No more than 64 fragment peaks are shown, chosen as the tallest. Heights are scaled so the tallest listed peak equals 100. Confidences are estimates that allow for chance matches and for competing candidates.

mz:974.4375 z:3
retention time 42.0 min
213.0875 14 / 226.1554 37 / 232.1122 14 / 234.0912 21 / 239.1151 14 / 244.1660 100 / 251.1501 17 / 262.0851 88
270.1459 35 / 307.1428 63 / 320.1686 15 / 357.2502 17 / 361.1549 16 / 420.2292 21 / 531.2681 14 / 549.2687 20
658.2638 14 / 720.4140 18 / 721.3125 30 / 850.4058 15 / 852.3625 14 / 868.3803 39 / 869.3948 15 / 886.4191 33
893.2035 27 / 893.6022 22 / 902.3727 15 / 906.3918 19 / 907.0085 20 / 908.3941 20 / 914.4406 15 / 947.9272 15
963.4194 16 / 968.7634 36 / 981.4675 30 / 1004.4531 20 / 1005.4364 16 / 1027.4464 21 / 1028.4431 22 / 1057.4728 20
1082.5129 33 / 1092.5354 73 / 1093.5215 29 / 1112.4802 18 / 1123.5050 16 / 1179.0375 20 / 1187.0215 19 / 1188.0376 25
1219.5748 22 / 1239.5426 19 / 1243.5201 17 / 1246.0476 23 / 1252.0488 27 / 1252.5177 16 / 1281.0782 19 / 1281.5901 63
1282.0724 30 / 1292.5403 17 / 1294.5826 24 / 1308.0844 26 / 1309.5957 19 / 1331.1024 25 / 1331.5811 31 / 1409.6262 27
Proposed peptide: TC(cam)VADESH(cam)AGC(cam)EKSLHTLFGDELC(cam)K
Estimated probability: 40%
Alternative assignments: TC(cam)VADESHAGC(cam)EK(cam)SLHTLFGDELC(cam)K [15%]; TC(cam)VADESHAGC(cam)E(cam)KSLHTLFGDELC(cam)K [10%]
Positional isomers that this scan does not fully resolve.
Peak assignments, taking the likeliest candidate: 234.0912 a2, 262.0851 b2, 307.1428 y2, 361.1549 b3, 420.2292 y3, 531.2681 y4-H2O, 549.2687 y4, 721.3125 y6, 868.3803 y7, 968.7634 precursor-NH3³⁺, 981.4675 y8, 1027.4464 b18²⁺, 1082.5129 y9, 1123.5050 y19²⁺, 1179.0375 y20-H2O²⁺, 1187.0215 b21²⁺, 1188.0376 y20²⁺, 1219.5748 y10, 1281.0782 y22²⁺, 1308.0844 b23²⁺

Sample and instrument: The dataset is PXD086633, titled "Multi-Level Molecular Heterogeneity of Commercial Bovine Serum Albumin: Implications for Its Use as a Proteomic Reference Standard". Sample from Bos taurus. Digestion enzyme: trypsin. Tandem mass spectra were obtained on Q Exactive by means of HCD fragmentation.